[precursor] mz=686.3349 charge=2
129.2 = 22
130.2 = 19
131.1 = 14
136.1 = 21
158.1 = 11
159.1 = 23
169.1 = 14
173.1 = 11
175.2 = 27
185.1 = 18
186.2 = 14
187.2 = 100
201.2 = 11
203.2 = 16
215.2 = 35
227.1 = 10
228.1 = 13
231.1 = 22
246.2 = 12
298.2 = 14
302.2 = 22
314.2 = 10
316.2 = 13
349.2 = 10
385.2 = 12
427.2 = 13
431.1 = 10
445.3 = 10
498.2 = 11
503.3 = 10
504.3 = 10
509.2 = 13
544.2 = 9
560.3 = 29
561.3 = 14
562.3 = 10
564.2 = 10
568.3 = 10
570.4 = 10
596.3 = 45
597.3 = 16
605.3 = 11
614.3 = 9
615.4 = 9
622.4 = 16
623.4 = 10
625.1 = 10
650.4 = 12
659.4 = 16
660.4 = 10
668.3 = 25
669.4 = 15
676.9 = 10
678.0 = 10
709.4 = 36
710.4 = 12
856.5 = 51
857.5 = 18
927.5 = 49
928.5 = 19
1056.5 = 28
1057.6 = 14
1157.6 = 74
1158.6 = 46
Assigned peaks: y1 = 175.2; y3 = 349.2; y4 = 509.2; y5 = 596.3; y6 = 709.4; y7 = 856.5; y8 = 927.5; y9 = 1056.5; y10 = 1157.6; b2 = 215.2; b3 = 316.2; b4 = 445.3; b3-H2O = 298.2; b4-H2O = 427.2; b5-H2O = 498.2; a2 = 187.2; y5 isotope = 597.3; y6 isotope = 710.4; y7 isotope = 857.5; y8 isotope = 928.5; y9 isotope = 1057.6; y10 isotope = 1158.6
Proposed sequence: TITEAFLSC[+57.0215]SSR - 99%
Modifications: carbamidomethylation on C9
Theoretical neutral mass: 1370.6500 Da
Matched intensity: 53%
Species: Trypanosoma brucei
Order not fixed by the main ion series: T1-I2

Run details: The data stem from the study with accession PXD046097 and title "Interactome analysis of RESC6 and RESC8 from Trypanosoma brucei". organism=Trypanosoma brucei. The sample: strain: procyclic form 29-13; material: mitochondrial extract; extract: streptavidin pulldown of biotinylated proteins; genotype: RESC6-TurboID, RESC14 RNAi. Enzyme: trypsin. Spectra from Orbitrap Fusion Lumos, fragmentation method HCD. Fragment m/z values are accurate only to about 0.5.